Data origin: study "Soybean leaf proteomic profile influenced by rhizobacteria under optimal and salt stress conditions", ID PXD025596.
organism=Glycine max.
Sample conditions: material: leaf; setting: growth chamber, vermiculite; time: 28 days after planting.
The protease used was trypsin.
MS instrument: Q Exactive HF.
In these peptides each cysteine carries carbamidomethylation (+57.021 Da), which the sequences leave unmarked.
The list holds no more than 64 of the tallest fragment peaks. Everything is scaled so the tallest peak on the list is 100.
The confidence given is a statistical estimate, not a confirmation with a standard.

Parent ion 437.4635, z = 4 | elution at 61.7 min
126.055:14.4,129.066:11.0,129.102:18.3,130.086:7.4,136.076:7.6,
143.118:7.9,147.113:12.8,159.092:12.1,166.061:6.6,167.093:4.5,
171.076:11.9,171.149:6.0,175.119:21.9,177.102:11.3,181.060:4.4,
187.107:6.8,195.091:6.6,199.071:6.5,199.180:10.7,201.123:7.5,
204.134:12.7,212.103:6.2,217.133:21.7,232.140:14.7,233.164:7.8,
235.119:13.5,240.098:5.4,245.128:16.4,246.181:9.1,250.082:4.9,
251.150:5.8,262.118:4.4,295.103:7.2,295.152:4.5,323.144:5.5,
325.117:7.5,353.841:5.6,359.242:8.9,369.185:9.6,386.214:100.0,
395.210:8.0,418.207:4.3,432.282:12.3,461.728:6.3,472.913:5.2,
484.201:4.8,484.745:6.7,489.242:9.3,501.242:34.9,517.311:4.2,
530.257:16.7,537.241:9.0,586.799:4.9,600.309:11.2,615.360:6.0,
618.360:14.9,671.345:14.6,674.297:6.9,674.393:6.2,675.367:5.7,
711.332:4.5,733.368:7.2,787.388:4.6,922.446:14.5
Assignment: ESNPFIHGAGHVDPNR, high
PTMs: none
Elemental formula: C75H111N25O24
Monoisotopic mass: 1745.8234 Da
Precursor mass error: +0.9 ppm
Share of listed intensity explained: 35%
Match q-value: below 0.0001
Neutral mass: 1745.825 Da
What each peak is:
y(3)	386.21
y(4)	501.24
y(1)	175.12
y(10)^2	530.26
y(9)	922.45
y(5)	600.31
y(6)^2	369.19
b(2)-H2O	199.07
y(9)^2	461.73
y(10)^3	353.84
int HGAG	323.14
y(13)^3	472.91
y(11)^2	586.80